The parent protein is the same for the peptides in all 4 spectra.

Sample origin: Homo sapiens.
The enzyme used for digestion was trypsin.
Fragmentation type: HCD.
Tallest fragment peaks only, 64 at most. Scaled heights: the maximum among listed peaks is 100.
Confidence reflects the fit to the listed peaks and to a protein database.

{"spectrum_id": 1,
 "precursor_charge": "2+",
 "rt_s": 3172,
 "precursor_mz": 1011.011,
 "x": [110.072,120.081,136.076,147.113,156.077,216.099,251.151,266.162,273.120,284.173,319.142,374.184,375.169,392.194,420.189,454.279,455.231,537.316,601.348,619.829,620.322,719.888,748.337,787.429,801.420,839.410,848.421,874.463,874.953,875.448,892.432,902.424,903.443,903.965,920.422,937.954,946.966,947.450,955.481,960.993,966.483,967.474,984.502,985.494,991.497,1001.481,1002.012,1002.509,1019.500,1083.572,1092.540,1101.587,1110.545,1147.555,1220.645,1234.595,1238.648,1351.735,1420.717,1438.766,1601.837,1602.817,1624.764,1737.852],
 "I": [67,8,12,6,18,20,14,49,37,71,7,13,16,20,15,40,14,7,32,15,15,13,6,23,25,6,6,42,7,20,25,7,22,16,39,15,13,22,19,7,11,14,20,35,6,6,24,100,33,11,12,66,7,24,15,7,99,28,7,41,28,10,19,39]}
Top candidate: TNGFYSLHVQSWFGLHK
ID confidence: very high
Other contenders: none found
Peak assignments: y1 (147.11); y2 (284.17); y4 (454.28); y5 (601.35); y6 (787.43); y7 (874.46); y9 (1101.59); y10 (1238.65); y10²⁺ (619.83); y11 (1351.74); y12 (1438.77); y12²⁺ (719.89); y13 (1601.84); y13²⁺ (801.42); y14²⁺ (874.95); b2 (216.10); b3 (273.12); b4 (420.19); b8 (920.42); b9 (1019.50); b10 (1147.56); b11 (1234.60); b14 (1624.76); b15 (1737.85); b16²⁺ (937.95); y2-H2O (266.16); y8-H2O (984.50); y8-NH3 (985.49); y9-H2O (1083.57); y10-H2O (1220.65); b8-H2O (902.42); b9-H2O (1001.48); a4 (392.19); a8 (892.43); precursor-H2O²⁺ (1002.01); internal LH (251.15); internal NGF (319.14); immonium H (110.07); immonium F (120.08); immonium Y (136.08)

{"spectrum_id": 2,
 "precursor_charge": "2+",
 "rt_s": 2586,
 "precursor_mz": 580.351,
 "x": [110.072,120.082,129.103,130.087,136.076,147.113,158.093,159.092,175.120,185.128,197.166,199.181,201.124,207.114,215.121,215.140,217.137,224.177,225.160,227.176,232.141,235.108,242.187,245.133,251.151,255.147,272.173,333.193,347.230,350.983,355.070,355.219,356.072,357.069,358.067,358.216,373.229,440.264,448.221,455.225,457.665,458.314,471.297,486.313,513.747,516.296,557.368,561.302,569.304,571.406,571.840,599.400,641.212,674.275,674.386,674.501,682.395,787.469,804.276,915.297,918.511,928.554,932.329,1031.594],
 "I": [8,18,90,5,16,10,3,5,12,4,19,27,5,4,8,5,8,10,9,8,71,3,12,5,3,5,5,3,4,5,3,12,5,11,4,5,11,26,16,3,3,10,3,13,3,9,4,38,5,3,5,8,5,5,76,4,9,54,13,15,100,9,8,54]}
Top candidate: KLMILITDGR
ID confidence: very high
Other contenders: none found
Peak assignments: y1 (175.12); y2 (232.14); y4 (448.22); y5 (561.30); y6 (674.39); y7 (787.47); y8 (918.51); y9 (1031.59); y9²⁺ (516.30); b2 (242.19); b3 (373.23); b4 (486.31); b5 (599.40); b8 (928.55); y1-NH3 (158.09); b2-H2O (224.18); b2-NH3 (225.16); b3-H2O (355.22); a5 (571.41); precursor-NH3²⁺ (571.84); internal IL-CO (199.18); internal IT (215.14); internal LM-CO (217.14); internal IL (227.18); internal LM (245.13); internal LMI (358.22)

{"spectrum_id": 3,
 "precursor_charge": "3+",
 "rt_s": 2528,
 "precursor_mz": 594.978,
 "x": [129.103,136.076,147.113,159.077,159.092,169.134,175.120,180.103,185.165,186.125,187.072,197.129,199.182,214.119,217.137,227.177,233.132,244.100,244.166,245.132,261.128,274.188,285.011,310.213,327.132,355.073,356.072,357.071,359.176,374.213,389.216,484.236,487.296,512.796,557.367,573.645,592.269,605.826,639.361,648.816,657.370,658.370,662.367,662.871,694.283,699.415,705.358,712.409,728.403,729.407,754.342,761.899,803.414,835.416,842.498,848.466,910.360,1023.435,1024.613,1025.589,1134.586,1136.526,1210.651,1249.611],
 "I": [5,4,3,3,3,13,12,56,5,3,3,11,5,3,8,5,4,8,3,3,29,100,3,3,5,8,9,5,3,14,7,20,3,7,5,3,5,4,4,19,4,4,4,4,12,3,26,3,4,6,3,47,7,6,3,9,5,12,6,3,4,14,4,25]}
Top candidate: LM(ox)ILITDGRSYDDVR
ID confidence: very high
Other contenders: none found
Peak assignments: y1 (175.12); y2 (274.19); y3 (389.22); y6 (754.34); y8²⁺ (484.24); y10²⁺ (592.27); y11²⁺ (648.82); y12²⁺ (705.36); y13²⁺ (761.90); y14²⁺ (835.42); b2 (261.13); b3 (374.21); b4 (487.30); y14-CH4SO²⁺ (803.41); b2-CH4SO (197.13); b3-CH4SO (310.21); a2 (233.13); precursor-CH4SO³⁺ (573.65); internal IL-CO (199.18); internal IL (227.18); immonium Y (136.08)

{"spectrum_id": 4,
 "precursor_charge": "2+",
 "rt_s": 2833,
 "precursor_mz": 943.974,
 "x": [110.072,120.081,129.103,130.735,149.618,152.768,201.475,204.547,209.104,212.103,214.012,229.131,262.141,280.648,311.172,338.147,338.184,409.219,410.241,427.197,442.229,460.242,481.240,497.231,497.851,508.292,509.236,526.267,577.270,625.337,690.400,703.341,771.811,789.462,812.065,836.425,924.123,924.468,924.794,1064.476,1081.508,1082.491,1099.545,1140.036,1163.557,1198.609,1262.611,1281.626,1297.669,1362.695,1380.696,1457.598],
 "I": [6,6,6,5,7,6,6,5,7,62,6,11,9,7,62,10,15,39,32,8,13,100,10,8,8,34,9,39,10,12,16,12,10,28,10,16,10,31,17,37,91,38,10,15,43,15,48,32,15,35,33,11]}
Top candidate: SGAPNVVVVM(ox)VDGWPTDK
ID confidence: very high
Other contenders: none found
Peak assignments: y2 (262.14); y4 (460.24); y6 (703.34); y9 (1064.48); y10 (1163.56); y11 (1262.61); y15²⁺ (836.43); b5 (427.20); b6 (526.27); b7 (625.34); y1-H2O (129.10); y4-H2O (442.23); y10-CH4SO (1099.55); y11-CH4SO (1198.61); b6-NH3 (509.24); internal PNV (311.17); internal PNVV (410.24)

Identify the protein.
Vitrin (VIT, Q6UXI7).

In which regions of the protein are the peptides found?
SGAPNVVVVMVDGWPTDK (392-409), TNGFYSLHVQSWFGLHK (453-469), KLMILITDGR (595-604), LMILITDGRSYDDVR (596-610).

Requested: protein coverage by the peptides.
They cover 8% of the protein, 51 of its 678 residues.